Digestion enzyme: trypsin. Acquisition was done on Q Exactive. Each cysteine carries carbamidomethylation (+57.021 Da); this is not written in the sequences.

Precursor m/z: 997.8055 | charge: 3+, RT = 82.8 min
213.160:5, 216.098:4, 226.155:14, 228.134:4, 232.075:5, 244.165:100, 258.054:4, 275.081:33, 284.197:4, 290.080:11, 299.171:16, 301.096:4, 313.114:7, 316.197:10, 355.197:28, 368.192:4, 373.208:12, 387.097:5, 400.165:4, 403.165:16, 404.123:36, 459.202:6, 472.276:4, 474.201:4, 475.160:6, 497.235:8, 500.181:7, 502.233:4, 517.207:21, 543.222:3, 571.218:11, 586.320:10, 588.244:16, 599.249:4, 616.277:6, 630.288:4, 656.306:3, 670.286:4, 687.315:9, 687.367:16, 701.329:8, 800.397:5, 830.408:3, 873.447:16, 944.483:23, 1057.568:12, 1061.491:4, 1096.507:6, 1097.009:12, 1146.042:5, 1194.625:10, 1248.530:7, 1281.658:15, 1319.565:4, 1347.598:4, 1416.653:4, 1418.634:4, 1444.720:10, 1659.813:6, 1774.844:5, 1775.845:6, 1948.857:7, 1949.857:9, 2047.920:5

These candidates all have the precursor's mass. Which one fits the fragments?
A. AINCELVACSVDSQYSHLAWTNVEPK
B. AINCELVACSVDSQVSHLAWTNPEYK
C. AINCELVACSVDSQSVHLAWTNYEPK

Candidate A, AINCELVACSVDSQYSHLAWTNVEPK.

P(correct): 99%
Matched peaks: [(244.165, "y2"), (373.208, "y3"), (472.276, "y4"), (586.320, "y5"), (687.367, "y6"), (873.447, "y7"), (944.483, "y8"), (1057.568, "y9"), (1194.625, "y10"), (1281.658, "y11"), (1444.720, "y12"), (1659.813, "y14"), (830.408, "y14^2"), (1774.844, "y15"), (1096.507, "y19^2"), (1146.042, "y20^2"), (299.171, "b3"), (459.202, "b4"), (588.244, "b5"), (701.329, "b6"), (800.397, "b7"), (2047.920, "b18"), (226.155, "y2-18"), (355.197, "y3-18"), (571.218, "b5-17"), (213.160, "int. LV"), (216.098, "int. SQ"), (228.134, "int. IN"), (232.075, "int. AC"), (275.081, "int. NC"), (284.197, "int. LVA"), (290.080, "int. CE"), (403.165, "int. CEL"), (404.123, "int. NCE"), (502.233, "int. CELV"), (517.207, "int. INCE"), (1097.009, "y19^2+i"), (1775.845, "y15+i")]